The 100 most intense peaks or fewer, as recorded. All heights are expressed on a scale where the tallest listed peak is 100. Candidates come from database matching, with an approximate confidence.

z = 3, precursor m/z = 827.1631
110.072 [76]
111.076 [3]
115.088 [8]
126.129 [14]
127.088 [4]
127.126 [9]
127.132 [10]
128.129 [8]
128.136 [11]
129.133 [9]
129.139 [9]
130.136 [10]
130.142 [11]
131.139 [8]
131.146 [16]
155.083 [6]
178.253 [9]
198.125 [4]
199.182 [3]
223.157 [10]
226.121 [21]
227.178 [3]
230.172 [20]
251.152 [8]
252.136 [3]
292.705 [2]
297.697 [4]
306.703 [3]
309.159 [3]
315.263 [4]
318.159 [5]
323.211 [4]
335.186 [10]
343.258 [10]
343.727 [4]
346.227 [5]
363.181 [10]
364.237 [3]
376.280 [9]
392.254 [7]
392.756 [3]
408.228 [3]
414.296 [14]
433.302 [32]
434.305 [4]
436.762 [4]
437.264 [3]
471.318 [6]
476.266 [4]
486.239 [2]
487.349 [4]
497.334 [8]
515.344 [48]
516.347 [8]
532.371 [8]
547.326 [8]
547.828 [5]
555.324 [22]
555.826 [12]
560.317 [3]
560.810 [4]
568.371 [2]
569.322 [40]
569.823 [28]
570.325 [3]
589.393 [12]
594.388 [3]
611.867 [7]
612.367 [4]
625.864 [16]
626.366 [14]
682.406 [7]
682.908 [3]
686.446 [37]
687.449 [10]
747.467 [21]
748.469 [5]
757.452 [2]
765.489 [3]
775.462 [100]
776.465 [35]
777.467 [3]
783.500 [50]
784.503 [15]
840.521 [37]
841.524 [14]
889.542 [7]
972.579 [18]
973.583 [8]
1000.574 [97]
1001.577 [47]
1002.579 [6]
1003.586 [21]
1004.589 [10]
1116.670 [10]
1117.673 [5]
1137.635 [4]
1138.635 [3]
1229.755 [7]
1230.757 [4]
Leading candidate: (tmt)-LATPYPQHIIIYGPPGVGK(tmt)
Reliability: secure
Theoretical neutral mass: 2478.4404 Da | Share of listed intensity explained: 90% | From protein: endopeptidase La (Dhaf_4930, B8G0I8) | Residues: 212-230 | Organism: Desulfitobacterium hafniense | Precursor neutral mass: 2478.467 Da
Interpreted peaks:
110.07: imm. H
111.08: imm. H M+1
126.13: reporter ion
127.09: internal-GP-CO
127.13: reporter ion
127.13: reporter ion
128.13: reporter ion
128.14: reporter ion
129.13: reporter ion
129.14: reporter ion
130.14: reporter ion
130.14: reporter ion
131.14: reporter ion
131.15: reporter ion
155.08: internal-GP
198.13: internal-PQ-CO
199.18: internal-II-CO
223.16: internal-HI-CO
226.12: internal-PQ
227.18: internal-II
230.17: cleaved tag
251.15: internal-HI
252.14: internal-GPP
309.16: internal-GPPG
315.26: a1+
343.26: b1+
343.73: y5++
363.18: internal-PQH
364.24: internal-HII
376.28: y1+
392.25: y6++
392.76: y6++ M+1
408.23: internal-PPGVG
414.30: b2+
433.30: y2+
434.31: y2+ M+1
476.27: internal-PQHI
486.24: internal-PYPQ
487.35: a3+
497.33: b3-H2O+
515.34: b3+
516.35: b3+ M+1
532.37: y3+
560.32: b8-H2O++
560.81: b8-NH3++
569.32: b8++
569.82: b8++ M+1
570.33: b8++ M+2
589.39: y4+
594.39: b4-H2O+
625.86: b9++
626.37: b9++ M+1
682.41: b10++
682.91: b10++ M+1
686.45: y5+
687.45: y5+ M+1
747.47: a5+
748.47: a5+ M+1
757.45: b5-H2O+
775.46: b5+
776.47: b5+ M+1
777.47: b5+ M+2
783.50: y6+
784.50: y6+ M+1
840.52: y7+
841.52: y7+ M+1
972.58: a7+
973.58: a7+ M+1
1000.57: b7+
1001.58: b7+ M+1
1002.58: b7+ M+2
1003.59: y8+
1004.59: y8+ M+1
1116.67: y9+
1117.67: y9+ M+1
1137.64: b8+
1138.64: b8+ M+1
1229.76: y10+
1230.76: y10+ M+1

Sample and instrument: Sample organism: Desulfitobacterium hafniense DCB-2. Sample details: strain: DCB-2; material: cells; extract: OFF-Gel peptide fraction; fraction: 12. Protein cleavage by trypsin. The fragmentation method was HCD, and the measurements were made on Orbitrap Fusion Lumos.